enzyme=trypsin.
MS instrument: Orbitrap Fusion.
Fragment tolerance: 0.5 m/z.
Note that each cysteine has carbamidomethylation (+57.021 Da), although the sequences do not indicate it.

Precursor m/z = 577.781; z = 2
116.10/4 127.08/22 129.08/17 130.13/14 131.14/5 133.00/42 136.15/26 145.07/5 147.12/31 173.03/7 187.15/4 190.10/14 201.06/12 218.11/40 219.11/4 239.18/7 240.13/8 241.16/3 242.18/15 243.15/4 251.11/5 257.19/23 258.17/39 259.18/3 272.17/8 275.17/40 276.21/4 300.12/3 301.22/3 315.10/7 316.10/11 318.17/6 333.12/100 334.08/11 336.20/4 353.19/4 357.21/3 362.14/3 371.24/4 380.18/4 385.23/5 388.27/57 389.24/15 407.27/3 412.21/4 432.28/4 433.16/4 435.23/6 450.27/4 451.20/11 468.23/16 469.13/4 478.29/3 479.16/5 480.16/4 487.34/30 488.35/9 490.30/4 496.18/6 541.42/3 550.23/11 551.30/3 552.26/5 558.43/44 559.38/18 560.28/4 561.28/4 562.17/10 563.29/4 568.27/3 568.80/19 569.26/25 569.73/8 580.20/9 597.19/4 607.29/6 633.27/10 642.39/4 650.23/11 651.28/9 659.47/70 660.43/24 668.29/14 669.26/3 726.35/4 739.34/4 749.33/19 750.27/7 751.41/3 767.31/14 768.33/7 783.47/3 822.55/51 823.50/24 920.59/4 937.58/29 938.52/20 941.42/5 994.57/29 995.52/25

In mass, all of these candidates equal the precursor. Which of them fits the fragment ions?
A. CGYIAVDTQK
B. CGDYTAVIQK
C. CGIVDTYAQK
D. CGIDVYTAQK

Option B.

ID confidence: 99%
Peak annotations:
mz,ion
129.08,y1-H2O
133.00,a1
136.15,imm. Y
147.12,y1
190.10,a2
218.11,b2
257.19,y2-H2O
258.17,y2-NH3
275.17,y2
315.10,b3-H2O
333.12,b3
371.24,y3-NH3
388.27,y3
389.24,y3 13C
468.23,a4
487.34,y4
488.35,y4 13C
496.18,b4
541.42,y5-NH3
558.43,y5
559.38,y5 13C
568.80,p-H2O²⁺
597.19,b5
642.39,y6-NH3
650.23,b6-H2O
659.47,y6
660.43,y6 13C
668.29,b6
669.26,b6 13C
739.34,a7
749.33,b7-H2O
750.27,b7-H2O 13C
767.31,b7
768.33,b7 13C
822.55,y7
823.50,y7 13C
920.59,y8-NH3
937.58,y8
938.52,y8 13C
994.57,y9